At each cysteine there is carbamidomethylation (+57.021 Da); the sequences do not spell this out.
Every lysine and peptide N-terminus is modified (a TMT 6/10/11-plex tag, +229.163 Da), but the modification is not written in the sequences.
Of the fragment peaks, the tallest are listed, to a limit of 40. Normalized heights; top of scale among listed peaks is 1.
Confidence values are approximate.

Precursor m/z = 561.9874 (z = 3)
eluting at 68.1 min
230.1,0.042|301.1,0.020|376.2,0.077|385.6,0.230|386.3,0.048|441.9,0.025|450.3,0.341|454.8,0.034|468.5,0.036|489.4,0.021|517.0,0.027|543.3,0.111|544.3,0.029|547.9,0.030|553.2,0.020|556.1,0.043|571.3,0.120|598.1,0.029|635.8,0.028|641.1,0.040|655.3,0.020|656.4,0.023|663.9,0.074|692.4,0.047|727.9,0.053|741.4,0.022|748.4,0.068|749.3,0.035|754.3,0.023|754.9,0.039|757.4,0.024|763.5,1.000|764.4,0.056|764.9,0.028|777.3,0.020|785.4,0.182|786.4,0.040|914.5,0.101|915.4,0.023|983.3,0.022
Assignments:
376.2: y1 +K
489.4: y2 +L
748.4: y4 +MQ
450.3: y5²⁺ +E[Cation:Na]
571.3: y7²⁺ +IE
635.8: y8²⁺ +E
692.4: y9²⁺ +L
301.1: b1 +A
543.3: b3 +LE
656.4: b4 +I
785.4: b5 +E
386.3: a2
544.3: b3 M+1
749.3: y4 M+1
786.4: b5 M+1
Best hit: ALEIEEMQLK with a sodium ion in place of a proton (+21.982 Da) (unlocalised), probability 90%
Species: Escherichia coli
Observed mass: 1682.940 Da

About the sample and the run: Derived from Escherichia coli. The study tests how a high-abundance recombinant protein (BSA) interferes with quantification of E. coli host cell proteins in TMT-multiplexed carrier-proteome experiments. It compares MS2 and MS3 (SPS with real-time search) acquisition methods and introduces an interference detection channel to flag co-isolation and co-fragmentation. Enzyme: trypsin. Instrument: Orbitrap Fusion (fragmentation by CID). Fragment m/z values are accurate only to about 0.5.